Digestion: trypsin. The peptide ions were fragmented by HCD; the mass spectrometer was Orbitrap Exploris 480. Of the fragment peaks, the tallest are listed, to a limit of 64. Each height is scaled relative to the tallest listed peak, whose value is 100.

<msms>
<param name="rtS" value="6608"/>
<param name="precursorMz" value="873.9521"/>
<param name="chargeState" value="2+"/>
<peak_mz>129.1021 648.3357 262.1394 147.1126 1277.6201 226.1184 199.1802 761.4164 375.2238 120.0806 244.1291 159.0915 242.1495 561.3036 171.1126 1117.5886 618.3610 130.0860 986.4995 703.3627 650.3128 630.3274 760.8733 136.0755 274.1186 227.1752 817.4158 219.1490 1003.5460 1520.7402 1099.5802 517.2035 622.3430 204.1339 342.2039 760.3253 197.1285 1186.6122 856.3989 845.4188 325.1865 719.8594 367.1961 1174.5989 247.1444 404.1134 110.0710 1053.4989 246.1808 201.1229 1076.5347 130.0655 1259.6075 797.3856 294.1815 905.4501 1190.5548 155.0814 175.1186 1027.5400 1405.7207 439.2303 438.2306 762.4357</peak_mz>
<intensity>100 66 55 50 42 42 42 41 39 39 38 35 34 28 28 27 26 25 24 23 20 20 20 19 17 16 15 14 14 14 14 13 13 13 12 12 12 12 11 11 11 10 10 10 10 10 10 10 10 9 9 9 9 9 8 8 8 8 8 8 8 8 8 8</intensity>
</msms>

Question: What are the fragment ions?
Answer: {"y1-H2O": 129.1021, "y1-NH3": 130.0860, "y1": 147.1126, "W immonium": 159.0915, "a2": 199.1802, "int. IS": 201.1229, "b2": 227.1752, "y2-H2O": 244.1291, "y2": 262.1394, "int. SW": 274.1186, "b3": 342.2039, "y3": 375.2238, "int. C(cam)NEI": 517.2035, "y4": 561.3036, "b5": 630.3274, "y5": 648.3357, "y11++": 703.3627, "y12++": 760.8733, "y6": 761.4164, "y13++": 817.4158, "b8": 986.4995, "y8": 1003.5460, "b9": 1099.5802, "y9": 1117.5886, "b10": 1186.6122, "y10-H2O": 1259.6075, "y10": 1277.6201, "y11": 1405.7207, "y12": 1520.7402}

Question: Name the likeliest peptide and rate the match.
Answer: ILDKC(cam)NEIISWLDK (prob. 0.90)

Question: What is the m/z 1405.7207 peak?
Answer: m/z 1405.7207 is due to y11, that is, the last 11 residues (KCNEIISWLDK), charge 1+.

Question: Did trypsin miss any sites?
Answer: 1: after K4.